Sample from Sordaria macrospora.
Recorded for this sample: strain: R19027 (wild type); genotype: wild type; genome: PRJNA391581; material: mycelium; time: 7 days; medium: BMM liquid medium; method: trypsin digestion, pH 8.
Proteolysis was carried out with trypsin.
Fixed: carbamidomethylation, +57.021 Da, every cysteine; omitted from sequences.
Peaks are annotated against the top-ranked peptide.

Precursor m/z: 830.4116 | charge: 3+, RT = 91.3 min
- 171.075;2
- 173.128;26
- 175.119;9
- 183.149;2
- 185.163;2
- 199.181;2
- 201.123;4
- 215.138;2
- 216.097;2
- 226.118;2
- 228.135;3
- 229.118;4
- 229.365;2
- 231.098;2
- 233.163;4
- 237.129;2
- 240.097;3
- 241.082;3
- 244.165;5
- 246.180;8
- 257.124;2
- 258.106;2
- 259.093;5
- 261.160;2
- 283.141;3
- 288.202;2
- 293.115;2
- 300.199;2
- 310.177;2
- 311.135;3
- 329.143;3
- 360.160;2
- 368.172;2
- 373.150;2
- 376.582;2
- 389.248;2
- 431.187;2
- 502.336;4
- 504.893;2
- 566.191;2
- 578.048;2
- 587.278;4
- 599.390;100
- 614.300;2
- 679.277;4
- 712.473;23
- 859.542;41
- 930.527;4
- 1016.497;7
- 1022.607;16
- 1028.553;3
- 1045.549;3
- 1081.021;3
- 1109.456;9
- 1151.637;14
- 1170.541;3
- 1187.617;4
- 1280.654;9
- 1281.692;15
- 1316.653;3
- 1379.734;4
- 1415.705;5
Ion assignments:
* 246.180 = y2 +VK
* 1045.549 = y9
* 1187.617 = y11 +AA
* 1316.653 = y12 +E
* 1415.705 = y13 +V
* 1016.497 = y18^2+
* 1081.021 = y19^2+ +E
* 201.123 = b2 +SI
* 173.128 = a2
Top candidate: SIQEAWDMIVEAAKEQEVADVK
Chance of being right: 90%
Close rivals: none
Precursor mass error: -1.0 ppm; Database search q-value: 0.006; Protein: CCHC-type domain-containing protein (SMACR_05545, A0A8S8ZXH3); Protein's organism: Sordaria macrospora; Order not shown by the fragments: S1-I2, A5-I9, K14-D20, V21-K22